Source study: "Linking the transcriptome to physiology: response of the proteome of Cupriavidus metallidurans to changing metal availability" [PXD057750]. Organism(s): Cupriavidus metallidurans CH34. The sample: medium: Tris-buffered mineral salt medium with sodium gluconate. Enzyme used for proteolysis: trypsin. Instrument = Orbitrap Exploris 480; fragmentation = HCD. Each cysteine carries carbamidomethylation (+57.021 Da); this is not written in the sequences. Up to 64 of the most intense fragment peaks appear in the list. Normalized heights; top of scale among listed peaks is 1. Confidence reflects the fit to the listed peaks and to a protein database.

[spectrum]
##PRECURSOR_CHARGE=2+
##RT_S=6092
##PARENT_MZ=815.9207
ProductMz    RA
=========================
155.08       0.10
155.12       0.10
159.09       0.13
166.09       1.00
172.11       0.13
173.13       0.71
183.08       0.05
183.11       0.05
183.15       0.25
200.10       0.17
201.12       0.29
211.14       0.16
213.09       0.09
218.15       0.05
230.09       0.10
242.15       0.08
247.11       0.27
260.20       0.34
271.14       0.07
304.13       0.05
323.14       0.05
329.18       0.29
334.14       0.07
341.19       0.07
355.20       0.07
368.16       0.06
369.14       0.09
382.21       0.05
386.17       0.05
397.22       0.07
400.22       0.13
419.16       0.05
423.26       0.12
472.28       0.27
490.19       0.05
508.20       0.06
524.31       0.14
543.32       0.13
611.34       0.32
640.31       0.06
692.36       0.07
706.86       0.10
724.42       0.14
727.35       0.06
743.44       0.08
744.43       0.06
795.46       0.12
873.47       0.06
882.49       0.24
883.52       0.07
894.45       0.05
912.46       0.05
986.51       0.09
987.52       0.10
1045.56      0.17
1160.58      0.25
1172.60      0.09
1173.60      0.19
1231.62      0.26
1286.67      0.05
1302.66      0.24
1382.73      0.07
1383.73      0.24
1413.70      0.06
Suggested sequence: SLQAADYSAISTYLK
Estimated confidence: 0.99
Competing matches: none
Chemical formula: C73H115N17O25
Explained intensity: 49%
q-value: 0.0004
Species: Cupriavidus metallidurans
Stretches of unproven order: S1-L2, L14-K15
Fragment ions:
172.11: int. QA-CO
173.13: a2+
183.11: b2-H2O+
200.10: int. QA
201.12: b2+
242.15: int. LQ
260.20: y2+
271.14: int. QAA
329.18: b3+
382.21: b4-H2O+
386.17: int. QAAD
400.22: b4+
423.26: y3+
524.31: y4+
611.34: y5+
706.86: y13-H2O++
724.42: y6+
795.46: y7+
882.49: y8+
1045.56: y9+
1160.58: y10+
1231.62: y11+
1302.66: y12+
1413.70: y13-NH3+